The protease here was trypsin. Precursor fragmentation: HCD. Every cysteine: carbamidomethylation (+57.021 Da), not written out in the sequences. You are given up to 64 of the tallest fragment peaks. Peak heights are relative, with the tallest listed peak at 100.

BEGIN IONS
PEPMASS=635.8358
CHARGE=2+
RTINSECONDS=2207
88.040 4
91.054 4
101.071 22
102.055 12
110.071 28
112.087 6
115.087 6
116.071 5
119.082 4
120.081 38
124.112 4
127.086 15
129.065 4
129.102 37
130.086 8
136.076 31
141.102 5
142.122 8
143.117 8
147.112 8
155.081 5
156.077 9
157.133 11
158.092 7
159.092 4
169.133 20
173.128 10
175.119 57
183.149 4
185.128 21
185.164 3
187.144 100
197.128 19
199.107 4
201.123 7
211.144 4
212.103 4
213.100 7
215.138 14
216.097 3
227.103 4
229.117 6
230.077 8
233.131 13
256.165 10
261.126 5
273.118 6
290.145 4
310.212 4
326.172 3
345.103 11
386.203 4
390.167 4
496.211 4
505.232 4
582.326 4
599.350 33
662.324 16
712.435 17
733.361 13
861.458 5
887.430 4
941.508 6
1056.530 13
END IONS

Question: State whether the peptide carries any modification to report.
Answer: No, there is none to report.

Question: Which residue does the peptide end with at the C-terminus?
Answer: R, that is, arginine.

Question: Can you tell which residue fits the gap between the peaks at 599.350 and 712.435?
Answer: A residue mass of 113.084, that of leucine or isoleucine (L/I), matches the observed gap of 113.085.

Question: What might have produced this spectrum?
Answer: TIDNDIPVIDR (0.99)

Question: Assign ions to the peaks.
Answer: 175.12 y1 | 290.15 y2 | 599.35 y5 | 712.44 y6 | 941.51 y8 | 1056.53 y9 | 215.14 b2 | 158.09 y1-17 | 273.12 y2-17 | 386.20 y3-17 | 582.33 y5-17 | 197.13 b2-18 | 187.14 a2 | 310.21 internal IPV | 326.17 internal DIP | 345.10 internal DND | 88.04 imm D | 112.09 imm R-17

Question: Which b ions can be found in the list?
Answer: b2.

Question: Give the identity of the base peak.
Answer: The ion at m/z 187.144 is a2, corresponding to the first 2 residues (TI), charge 1+, minus CO.

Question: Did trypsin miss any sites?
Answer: Missed cleavages: none.

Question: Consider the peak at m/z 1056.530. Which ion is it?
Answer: The annotation at m/z 1056.530 is y9, which stands for the last 9 residues (DNDIPVIDR), charge 1+.